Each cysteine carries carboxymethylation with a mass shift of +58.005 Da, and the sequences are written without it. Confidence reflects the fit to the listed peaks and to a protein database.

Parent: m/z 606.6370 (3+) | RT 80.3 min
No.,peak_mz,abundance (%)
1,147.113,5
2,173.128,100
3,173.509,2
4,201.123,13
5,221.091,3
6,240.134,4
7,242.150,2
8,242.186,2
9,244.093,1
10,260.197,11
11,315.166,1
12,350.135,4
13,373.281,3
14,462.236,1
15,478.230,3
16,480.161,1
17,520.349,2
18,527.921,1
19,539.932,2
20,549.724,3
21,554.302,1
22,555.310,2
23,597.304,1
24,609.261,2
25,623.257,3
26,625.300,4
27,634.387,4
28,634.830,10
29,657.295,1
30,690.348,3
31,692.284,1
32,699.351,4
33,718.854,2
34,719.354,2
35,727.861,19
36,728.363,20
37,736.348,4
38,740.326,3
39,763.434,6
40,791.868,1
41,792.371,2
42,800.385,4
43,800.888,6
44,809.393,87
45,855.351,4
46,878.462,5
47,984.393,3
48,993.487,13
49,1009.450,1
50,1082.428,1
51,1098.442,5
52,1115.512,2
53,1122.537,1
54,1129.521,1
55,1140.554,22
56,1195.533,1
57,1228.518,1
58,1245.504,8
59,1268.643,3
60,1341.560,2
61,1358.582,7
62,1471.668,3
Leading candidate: SIYGEKFDDENFILK (very strong)
Molecular formula: C84H124N18O27
Precursor error: +0.5 ppm
Explained intensity: 82%
Backbone bonds with an ion: 13 of 14
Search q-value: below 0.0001
Residues whose order the peaks leave open: S1-I2
Explained peaks: a2 = 173.128, y13(2+) = 809.393, y9 = 1140.554, y12(2+)+i = 728.363, y12(2+) = 727.861, y8 = 993.487, b2 = 201.123, y2 = 260.197, y10(2+) = 634.830, y6 = 763.434, y13-H2O(2+)+i = 800.888, y7 = 878.462, y1 = 147.113, y13-H2O(2+) = 800.385, internal-YGE = 350.135, y11(2+) = 699.351, y5 = 634.387, internal-YG = 221.091, y10 = 1268.643, internal-YGEK = 478.230, y3 = 373.281, y11-H2O(2+) = 690.348, y4 = 520.349, y12-NH3(2+) = 719.354, y2-H2O = 242.186, y13(3+) = 539.932, y12-H2O(2+) = 718.854, internal-GEKF = 462.236, internal-GEK = 315.166, y9-H2O = 1122.537, internal-EN = 244.093

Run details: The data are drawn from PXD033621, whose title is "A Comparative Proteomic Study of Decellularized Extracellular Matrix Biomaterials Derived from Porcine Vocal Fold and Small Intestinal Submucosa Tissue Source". Sample organism: Sus scrofa. The sample: material: vocal fold; treatment: decellularized. Protein digestion was performed with trypsin. Data acquired on Orbitrap Fusion.